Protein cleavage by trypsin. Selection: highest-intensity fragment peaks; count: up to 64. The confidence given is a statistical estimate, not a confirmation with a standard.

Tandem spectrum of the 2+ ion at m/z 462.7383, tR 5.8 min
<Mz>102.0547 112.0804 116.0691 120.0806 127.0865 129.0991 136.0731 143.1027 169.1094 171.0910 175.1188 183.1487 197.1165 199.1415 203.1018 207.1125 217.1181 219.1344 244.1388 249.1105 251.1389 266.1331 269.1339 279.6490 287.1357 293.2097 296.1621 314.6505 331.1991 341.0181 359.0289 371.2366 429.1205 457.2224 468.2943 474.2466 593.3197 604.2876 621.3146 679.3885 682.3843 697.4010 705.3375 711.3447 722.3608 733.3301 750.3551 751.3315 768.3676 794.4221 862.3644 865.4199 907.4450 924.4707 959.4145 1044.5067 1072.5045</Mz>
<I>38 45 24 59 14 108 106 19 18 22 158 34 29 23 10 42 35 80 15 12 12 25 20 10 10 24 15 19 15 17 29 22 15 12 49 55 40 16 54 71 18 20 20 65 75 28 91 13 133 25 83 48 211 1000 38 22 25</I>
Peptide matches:
#1 RGPYFER [0.98]
Molecular formula: C42H61N13O11; Calculated mass: 923.4613 Da; Bond coverage: 5 of 6; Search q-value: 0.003
Annotation: 102.0547 -> Imm-E; 120.0806 -> Imm-F; 136.0731 -> Imm-Y; 175.1188 -> y1; 287.1357 -> y2-NH3; 457.2224 -> b4-NH3; 474.2466 -> b4; 593.3197 -> a5; 604.2876 -> b5-NH3; 621.3146 -> b5; 711.3447 -> y5; 722.3608 -> a6; 733.3301 -> b6-NH3; 750.3551 -> b6; 768.3676 -> y6; 924.4707 -> parent